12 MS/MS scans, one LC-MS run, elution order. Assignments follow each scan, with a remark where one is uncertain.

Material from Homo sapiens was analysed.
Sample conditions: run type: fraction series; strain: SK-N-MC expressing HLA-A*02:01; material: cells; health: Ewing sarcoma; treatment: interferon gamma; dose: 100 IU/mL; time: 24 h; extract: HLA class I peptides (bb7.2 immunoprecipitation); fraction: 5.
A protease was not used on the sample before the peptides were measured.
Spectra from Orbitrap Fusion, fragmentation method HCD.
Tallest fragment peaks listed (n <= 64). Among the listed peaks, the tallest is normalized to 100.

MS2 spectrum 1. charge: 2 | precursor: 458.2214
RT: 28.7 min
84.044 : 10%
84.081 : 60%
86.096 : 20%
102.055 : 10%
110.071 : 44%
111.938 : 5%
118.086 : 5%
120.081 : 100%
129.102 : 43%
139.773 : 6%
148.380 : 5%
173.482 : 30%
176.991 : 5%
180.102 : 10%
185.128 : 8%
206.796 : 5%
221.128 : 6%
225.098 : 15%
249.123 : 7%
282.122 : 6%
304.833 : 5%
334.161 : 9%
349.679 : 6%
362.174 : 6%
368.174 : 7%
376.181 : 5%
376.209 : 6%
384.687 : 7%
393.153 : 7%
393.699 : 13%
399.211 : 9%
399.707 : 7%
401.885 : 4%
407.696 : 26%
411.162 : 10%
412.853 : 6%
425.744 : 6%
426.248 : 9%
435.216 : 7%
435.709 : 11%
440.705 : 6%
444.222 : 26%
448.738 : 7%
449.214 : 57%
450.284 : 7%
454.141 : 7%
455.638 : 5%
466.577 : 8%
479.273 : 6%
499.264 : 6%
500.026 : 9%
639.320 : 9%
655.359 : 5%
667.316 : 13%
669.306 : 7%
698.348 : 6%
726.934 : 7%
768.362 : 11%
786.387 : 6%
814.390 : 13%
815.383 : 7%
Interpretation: no confident match

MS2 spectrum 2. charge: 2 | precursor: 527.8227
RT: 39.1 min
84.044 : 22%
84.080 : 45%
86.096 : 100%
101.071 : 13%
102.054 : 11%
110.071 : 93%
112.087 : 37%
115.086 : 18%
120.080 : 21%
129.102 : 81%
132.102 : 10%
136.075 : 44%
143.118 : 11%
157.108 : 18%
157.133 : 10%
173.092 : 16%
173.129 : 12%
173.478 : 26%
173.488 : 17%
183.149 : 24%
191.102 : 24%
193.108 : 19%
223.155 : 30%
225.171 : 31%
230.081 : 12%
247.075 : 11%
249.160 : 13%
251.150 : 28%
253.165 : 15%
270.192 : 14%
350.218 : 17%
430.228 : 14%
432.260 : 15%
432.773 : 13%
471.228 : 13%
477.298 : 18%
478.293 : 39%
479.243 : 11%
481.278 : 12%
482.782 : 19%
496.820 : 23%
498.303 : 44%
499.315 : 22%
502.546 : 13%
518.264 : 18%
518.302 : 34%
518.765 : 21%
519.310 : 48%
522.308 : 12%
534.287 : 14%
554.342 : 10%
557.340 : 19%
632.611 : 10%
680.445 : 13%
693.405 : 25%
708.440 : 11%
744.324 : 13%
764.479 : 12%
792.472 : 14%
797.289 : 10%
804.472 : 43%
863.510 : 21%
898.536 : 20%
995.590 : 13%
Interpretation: RLVEPLRAT - strong
Mods: none; Mass error: +1.3 ppm; Explained intensity: 28%; Source protein: Cullin-associated NEDD8-dissociated protein 1 (CAND1, Q86VP6); Position in protein: 1144-1152
Annotated peaks:
| m/z | ion |
|---|---|
| 86.10 | imm(L/I) |
| 519.31 | parent-NH3^2 |
| 498.30 | b(4) |
| 112.09 | imm(R-NH3) |
| 191.10 | y(2) |
| 84.04 | imm(E-H2O) |
| 898.54 | y(8) |
| 557.34 | y(5) |
| 173.09 | y(2)-H2O |
| 253.17 | b(2)-NH3 |
| 270.19 | b(2) |
| 680.45 | a(6) |
| 432.77 | b(7)^2 |
| 481.28 | b(4)-NH3 |
| 708.44 | b(6) |
| 102.05 | y(1)-H2O |

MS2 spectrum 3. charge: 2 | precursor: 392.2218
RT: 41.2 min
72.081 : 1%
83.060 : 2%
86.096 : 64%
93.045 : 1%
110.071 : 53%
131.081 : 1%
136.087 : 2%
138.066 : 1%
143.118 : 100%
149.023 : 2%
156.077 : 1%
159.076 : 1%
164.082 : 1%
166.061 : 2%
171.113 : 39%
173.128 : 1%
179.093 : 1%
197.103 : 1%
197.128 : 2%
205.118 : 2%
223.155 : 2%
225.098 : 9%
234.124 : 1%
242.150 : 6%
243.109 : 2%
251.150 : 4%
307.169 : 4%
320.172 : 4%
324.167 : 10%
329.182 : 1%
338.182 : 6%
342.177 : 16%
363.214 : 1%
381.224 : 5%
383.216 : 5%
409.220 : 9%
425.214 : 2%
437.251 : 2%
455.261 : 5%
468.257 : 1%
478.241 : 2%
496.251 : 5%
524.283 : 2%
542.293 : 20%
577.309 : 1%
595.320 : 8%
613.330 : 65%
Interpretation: GLASLHSV - weak; or GLASIHSV - weak
The sequence fits with Ile and with Leu.
Annotated peaks (top candidate):
| m/z | ion |
|---|---|
| 143.12 | a(2) |
| 613.33 | y(6) |
| 86.10 | imm(L/I) |
| 110.07 | imm(H) |
| 171.11 | b(2) |
| 542.29 | y(5) |
| 342.18 | y(3) |
| 324.17 | y(3)-H2O |
| 225.10 | int(HS) |
| 409.22 | int(ASLH) |
| 595.32 | y(6)-H2O |
| 242.15 | b(3) |
| 338.18 | int(SLH) |
| 455.26 | y(4) |
| 383.22 | parent-H2O^2 |
| 251.15 | int(LH) |
| 307.17 | y(6)^2 |
| 320.17 | int(SLH-H2O) |
| 205.12 | y(2) |
| 524.28 | y(5)-H2O |
| 223.16 | int(LH-CO) |
| 425.21 | int(SLHS) |
| 437.25 | y(4)-H2O |
| 159.08 | int(AS) |
| 72.08 | imm(V) |
| 197.10 | int(HS-CO) |
| 329.18 | b(4) |
| 131.08 | int(AS-CO) |

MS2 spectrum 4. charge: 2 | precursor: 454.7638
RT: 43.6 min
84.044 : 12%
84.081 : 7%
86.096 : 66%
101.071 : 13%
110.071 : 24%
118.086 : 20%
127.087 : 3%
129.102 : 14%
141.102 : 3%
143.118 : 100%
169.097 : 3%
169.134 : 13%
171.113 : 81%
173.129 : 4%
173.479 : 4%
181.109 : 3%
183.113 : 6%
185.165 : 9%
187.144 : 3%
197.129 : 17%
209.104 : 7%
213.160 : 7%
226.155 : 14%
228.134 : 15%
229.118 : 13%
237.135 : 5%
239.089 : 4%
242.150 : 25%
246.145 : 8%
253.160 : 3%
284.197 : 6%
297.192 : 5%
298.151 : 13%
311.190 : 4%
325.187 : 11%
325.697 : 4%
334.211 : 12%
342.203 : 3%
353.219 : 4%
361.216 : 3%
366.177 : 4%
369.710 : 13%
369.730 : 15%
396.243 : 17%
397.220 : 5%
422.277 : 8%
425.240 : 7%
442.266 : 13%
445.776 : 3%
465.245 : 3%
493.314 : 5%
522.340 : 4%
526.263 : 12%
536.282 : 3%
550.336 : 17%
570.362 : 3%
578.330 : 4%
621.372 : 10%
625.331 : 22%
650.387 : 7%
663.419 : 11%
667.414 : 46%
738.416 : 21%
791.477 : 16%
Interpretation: AVIVEVHAA - strong
Mods: none; Mass error: +0.4 ppm; Explained intensity: 51%; Source protein: Folliculin (FLCN, Q8NFG4); Position in protein: 436-444
Annotated peaks:
| m/z | ion |
|---|---|
| 143.12 | a(2) |
| 171.11 | b(2) |
| 86.10 | imm(L/I) |
| 110.07 | imm(H) |
| 625.33 | y(6) |
| 738.42 | y(7) |
| 229.12 | int(VE) |
| 298.15 | y(3) |
| 369.71 | y(7)^2 |
| 526.26 | y(5) |
| 84.04 | imm(E-H2O) |
| 185.17 | int(VI-CO) |
| 209.10 | int(HA) |
| 213.16 | int(VI) |
| 284.20 | b(3) |
| 397.22 | y(4) |
| 237.14 | int(VH) |
| 366.18 | int(EVH) |
| 342.20 | int(IVE) |
| 465.25 | int(VEVH) |
| 181.11 | int(HA-CO) |

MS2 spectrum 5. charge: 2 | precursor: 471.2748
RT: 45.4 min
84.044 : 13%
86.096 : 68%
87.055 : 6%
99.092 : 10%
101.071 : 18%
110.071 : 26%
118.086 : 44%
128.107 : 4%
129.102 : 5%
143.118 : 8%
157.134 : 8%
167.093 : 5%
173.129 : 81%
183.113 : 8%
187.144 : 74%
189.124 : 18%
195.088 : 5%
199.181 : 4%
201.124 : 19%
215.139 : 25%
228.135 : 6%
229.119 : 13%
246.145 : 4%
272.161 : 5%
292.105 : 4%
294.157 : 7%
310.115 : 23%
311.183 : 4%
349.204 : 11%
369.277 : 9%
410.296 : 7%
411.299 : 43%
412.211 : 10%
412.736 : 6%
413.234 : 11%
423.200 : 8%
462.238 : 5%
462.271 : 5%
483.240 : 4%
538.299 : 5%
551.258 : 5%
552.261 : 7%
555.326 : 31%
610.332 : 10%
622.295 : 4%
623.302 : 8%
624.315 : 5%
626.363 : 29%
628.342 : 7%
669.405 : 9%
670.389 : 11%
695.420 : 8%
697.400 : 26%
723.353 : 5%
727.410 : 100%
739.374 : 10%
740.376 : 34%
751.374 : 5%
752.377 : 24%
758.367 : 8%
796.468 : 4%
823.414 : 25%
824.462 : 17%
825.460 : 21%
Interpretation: TLGPRVAEV - moderate
Annotated peaks:
| m/z | ion |
|---|---|
| 727.41 | y(7) |
| 187.14 | a(2) |
| 86.10 | imm(L/I) |
| 118.09 | y(1) |
| 555.33 | y(5)-H2O |
| 215.14 | b(2) |
| 824.46 | b(8) |
| 229.12 | y(2)-H2O |
| 84.04 | imm(E-H2O) |
| 670.39 | y(6) |
| 695.42 | b(7) |
| 412.74 | b(8)^2 |
| 462.27 | parent-H2O^2 |
| 272.16 | b(3) |
| 796.47 | a(8) |
| 311.18 | int(GPR) |

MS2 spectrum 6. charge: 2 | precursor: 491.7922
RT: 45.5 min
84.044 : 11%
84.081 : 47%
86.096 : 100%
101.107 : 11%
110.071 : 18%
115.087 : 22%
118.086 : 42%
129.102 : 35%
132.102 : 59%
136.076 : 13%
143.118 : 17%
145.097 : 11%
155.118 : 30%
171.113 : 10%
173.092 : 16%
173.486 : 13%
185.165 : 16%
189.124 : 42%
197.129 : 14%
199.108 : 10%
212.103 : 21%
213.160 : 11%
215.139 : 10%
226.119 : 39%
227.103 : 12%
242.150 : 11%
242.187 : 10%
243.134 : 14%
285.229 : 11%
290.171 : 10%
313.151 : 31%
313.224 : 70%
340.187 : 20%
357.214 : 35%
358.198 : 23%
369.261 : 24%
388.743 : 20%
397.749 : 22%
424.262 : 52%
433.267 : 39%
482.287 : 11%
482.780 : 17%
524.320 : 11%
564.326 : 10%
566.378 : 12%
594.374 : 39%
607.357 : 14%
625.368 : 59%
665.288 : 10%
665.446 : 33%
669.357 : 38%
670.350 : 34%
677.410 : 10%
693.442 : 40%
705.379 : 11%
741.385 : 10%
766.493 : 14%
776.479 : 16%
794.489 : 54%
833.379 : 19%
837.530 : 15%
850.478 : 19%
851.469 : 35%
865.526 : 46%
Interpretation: KALPLCPQL - very weak
Annotated peaks:
| m/z | ion |
|---|---|
| 86.10 | imm(L/I) |
| 313.22 | b(3) |
| 132.10 | y(1) |
| 84.08 | imm(K-NH3) |
| 357.21 | y(3) |
| 340.19 | y(3)-NH3 |
| 243.13 | y(2)-NH3 |
| 197.13 | b(4)-NH3^2 |
| 101.11 | a(1) |
| 285.23 | a(3) |
| 84.04 | imm(Q-NH3) |
| 242.15 | y(2)-H2O |
Apparently also in the isolation window: VLRPQVTAV, charge 2, m/z 491.81; its peaks: y(1) 118.09, y(2) 189.12, b(2) 213.16, y(3) 290.17, b(3) 369.26, b(5) 594.37, b(6) 693.44, b(7) 794.49, b(8) 865.53

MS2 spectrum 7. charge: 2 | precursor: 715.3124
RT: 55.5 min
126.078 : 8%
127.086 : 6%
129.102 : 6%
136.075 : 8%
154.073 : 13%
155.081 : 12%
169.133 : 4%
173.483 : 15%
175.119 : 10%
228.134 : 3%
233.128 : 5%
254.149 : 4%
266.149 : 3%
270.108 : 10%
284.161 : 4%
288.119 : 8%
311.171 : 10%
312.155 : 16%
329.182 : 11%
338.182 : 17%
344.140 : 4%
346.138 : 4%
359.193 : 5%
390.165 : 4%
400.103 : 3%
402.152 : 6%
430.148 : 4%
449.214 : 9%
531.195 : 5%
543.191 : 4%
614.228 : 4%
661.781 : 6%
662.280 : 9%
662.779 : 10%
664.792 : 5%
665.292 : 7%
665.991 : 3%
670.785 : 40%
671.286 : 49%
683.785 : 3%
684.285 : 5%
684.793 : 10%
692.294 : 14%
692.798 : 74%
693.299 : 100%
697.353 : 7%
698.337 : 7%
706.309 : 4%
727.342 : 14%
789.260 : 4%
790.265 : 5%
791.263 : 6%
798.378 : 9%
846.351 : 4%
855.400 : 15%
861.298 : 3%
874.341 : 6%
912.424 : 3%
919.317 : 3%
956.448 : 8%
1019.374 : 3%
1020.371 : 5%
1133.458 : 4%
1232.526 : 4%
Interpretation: unidentified

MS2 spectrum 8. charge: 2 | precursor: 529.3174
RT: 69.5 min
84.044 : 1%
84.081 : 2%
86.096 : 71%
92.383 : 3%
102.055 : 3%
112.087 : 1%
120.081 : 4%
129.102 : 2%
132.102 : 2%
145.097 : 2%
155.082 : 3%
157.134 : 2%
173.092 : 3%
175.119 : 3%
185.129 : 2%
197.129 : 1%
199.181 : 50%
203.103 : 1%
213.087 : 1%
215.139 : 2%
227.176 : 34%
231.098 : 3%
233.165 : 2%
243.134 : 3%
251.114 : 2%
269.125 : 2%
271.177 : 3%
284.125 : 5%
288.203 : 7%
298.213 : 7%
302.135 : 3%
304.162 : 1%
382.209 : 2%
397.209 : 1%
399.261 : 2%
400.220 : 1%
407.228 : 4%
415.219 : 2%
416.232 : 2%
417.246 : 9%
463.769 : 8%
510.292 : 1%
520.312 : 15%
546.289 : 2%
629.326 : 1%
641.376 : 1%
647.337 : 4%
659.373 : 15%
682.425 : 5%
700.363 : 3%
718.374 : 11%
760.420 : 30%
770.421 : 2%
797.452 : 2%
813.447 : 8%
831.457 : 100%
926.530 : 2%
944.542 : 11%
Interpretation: LLATEIERL - very strong
Mods: none; Mass error: +2.2 ppm; Explained intensity: 88%; Source protein: Phosphatidylinositol 4-kinase alpha (PI4KA, P42356); Position in protein: 1495-1503
Annotated peaks:
| m/z | ion |
|---|---|
| 831.46 | y(7) |
| 86.10 | imm(L/I) |
| 199.18 | a(2) |
| 227.18 | b(2) |
| 760.42 | y(6) |
| 520.31 | parent-H2O^2 |
| 659.37 | y(5) |
| 944.54 | y(8) |
| 417.25 | y(3) |
| 463.77 | b(8)^2 |
| 813.45 | y(7)-H2O |
| 298.21 | b(3) |
| 288.20 | y(2) |
| 284.13 | int(ATE-H2O) |
| 407.23 | y(7)-H2O^2 |
| 231.10 | int(TE) |
| 302.14 | int(ATE) |
| 155.08 | int(AT-H2O) |
| 271.18 | y(2)-NH3 |
| 173.09 | int(AT) |
| 243.13 | int(EI) |
| 102.06 | imm(E) |
| 215.14 | int(EI-CO) |
| 399.26 | b(4) |
| 416.23 | y(7)^2 |
| 926.53 | b(8) |
| 415.22 | int(LATE) |
| 132.10 | y(1) |
| 145.10 | int(AT-CO) |
| 157.13 | int(LA-CO) |
| 185.13 | int(LA) |
| 203.10 | int(TE-CO) |
| 84.04 | imm(E-H2O) |
| 400.22 | y(3)-NH3 |
| 213.09 | int(TE-H2O) |
| 112.09 | imm(R-NH3) |
| 510.29 | b(5)-H2O |

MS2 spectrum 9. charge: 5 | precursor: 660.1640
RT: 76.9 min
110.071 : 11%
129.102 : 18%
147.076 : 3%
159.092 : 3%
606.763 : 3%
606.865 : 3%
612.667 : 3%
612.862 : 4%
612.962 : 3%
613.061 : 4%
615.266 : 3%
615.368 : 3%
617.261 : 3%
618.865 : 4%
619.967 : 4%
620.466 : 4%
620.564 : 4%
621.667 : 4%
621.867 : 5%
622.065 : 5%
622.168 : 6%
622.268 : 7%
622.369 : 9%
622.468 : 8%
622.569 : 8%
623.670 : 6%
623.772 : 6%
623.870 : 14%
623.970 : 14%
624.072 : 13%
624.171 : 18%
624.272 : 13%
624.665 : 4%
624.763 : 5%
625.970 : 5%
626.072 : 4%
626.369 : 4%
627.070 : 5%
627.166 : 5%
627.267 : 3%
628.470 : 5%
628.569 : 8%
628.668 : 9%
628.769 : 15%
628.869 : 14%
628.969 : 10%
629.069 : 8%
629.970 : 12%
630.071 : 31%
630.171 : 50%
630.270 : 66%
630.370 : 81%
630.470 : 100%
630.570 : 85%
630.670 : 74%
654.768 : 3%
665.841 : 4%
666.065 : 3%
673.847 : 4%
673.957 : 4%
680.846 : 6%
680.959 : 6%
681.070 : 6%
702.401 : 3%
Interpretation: no confident match

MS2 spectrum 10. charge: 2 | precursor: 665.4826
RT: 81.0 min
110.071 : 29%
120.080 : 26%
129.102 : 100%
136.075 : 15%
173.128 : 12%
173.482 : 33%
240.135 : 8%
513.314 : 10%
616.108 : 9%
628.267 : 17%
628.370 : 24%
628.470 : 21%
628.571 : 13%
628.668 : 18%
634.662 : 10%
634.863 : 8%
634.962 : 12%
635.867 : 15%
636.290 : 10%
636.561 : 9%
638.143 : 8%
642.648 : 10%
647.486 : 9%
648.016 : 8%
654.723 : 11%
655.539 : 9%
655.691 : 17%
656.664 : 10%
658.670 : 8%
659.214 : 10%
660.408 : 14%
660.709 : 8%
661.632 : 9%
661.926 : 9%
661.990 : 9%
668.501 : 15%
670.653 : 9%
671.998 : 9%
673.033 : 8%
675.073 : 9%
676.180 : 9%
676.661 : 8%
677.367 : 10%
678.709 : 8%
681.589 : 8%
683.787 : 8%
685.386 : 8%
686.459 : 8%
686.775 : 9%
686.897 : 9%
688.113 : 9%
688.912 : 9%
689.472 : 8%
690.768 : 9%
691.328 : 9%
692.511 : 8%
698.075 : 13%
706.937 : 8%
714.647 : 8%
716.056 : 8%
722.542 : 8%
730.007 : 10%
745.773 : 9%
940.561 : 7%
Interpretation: no reliable match

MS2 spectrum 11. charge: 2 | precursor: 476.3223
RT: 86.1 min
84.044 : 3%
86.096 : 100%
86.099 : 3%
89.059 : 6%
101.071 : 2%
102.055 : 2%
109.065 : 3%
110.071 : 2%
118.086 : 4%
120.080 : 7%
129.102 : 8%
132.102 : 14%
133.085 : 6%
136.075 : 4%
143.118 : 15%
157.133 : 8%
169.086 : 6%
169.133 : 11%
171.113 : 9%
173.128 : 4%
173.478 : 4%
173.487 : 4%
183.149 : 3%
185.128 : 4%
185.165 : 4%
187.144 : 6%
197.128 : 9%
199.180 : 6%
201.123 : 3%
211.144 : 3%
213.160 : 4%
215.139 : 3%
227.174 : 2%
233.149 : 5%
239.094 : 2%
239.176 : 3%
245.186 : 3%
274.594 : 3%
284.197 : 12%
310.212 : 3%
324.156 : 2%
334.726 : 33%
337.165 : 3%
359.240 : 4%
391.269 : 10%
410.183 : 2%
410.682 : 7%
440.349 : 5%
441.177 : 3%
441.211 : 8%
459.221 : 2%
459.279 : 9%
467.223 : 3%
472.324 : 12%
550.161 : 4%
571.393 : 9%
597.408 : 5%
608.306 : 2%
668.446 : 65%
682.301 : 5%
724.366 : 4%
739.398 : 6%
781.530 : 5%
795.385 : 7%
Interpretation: GLLPVLLRA - strong
Mods: none; Mass error: +2.5 ppm; Explained intensity: 62%; Source protein: Major facilitator superfamily domain-containing protein 3 (MFSD3, Q96ES6); Position in protein: 24-32
Annotated peaks:
| m/z | ion |
|---|---|
| 86.10 | imm(L/I) |
| 668.45 | y(6) |
| 334.73 | y(6)^2 |
| 143.12 | a(2) |
| 472.32 | y(4) |
| 284.20 | b(3) |
| 169.13 | int(PV-CO) |
| 391.27 | y(7)^2 |
| 197.13 | int(PV) |
| 171.11 | b(2) |
| 571.39 | y(5) |
| 199.18 | int(LL-CO) |
| 781.53 | y(7) |
| 185.17 | int(VL-CO) |
| 213.16 | int(VL) |
| 359.24 | y(3) |
| 211.14 | int(LP) |
| 310.21 | int(LPV) |
| 183.15 | int(LP-CO) |
| 227.17 | int(LL) |

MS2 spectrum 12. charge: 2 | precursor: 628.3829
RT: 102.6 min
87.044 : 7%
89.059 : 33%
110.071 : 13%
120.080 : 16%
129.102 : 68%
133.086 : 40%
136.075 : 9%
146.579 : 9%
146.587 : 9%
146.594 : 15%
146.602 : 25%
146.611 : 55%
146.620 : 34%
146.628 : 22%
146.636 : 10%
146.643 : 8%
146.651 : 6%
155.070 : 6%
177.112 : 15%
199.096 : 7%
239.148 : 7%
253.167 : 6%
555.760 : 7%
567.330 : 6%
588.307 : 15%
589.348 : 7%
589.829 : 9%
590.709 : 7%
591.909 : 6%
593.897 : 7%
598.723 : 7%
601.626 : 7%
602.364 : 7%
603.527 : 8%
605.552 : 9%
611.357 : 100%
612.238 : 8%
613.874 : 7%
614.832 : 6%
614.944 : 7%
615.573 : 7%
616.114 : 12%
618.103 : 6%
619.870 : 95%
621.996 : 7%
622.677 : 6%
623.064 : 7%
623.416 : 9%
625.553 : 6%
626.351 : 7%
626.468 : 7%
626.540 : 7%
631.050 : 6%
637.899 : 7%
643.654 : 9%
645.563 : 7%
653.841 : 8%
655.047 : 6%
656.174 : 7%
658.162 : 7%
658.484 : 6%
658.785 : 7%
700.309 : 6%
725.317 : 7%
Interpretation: none found